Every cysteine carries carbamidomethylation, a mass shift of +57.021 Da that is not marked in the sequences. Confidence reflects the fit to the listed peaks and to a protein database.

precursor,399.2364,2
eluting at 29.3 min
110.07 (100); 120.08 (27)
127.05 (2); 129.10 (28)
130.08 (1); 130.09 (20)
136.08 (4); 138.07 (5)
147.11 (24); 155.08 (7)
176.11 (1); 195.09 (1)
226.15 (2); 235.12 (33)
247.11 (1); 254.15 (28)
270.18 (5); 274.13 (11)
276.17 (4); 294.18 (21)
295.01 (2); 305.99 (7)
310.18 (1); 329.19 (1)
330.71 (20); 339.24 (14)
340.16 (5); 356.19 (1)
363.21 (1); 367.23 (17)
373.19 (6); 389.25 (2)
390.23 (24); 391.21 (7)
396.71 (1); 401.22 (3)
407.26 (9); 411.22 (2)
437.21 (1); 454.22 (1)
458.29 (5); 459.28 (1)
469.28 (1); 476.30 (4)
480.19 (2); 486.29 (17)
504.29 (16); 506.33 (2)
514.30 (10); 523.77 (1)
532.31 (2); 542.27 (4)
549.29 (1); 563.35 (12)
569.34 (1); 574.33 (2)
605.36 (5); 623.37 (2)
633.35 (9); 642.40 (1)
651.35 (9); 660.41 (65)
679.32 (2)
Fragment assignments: 147.11 is y1 +K, 294.18 is y2 +F, 407.26 is y3 +I, 506.33 is y4 +V, 563.35 is y5 +G, 660.41 is y6 +P, 330.71 is y6++, 235.12 is b2 +HP, 391.21 is b4 +GV, 504.29 is b5 +I, 651.35 is b6 +F, 129.10 is y1-H2O, 130.09 is y1-NH3, 276.17 is y2-H2O, 389.25 is y3-H2O, 274.13 is b3-H2O, 373.19 is b4-H2O, 486.29 is b5-H2O, 633.35 is b6-H2O, 363.21 is a4, 476.30 is a5, 390.23 is precursor-H2O++, 155.08 is PG internal, 254.15 is PGV internal, 270.18 is GVI internal, 367.23 is PGVI internal, 514.30 is PGVIF internal, 110.07 is imm(H), 120.08 is imm(F)
Match: HPGVIFK, probability 0.99
Elemental formula: C39H60N10O8; Precursor mass error: -1.6 ppm; Explained intensity: 86%; Protein: Zinc finger FYVE domain-containing protein 1 (ZFYVE1, Q9HBF4); Precursor neutral mass: 796.458 Da; Order not fixed by the main ion series: none

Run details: The biological material was derived from Homo sapiens. The protease used was trypsin. Fragmented using HCD.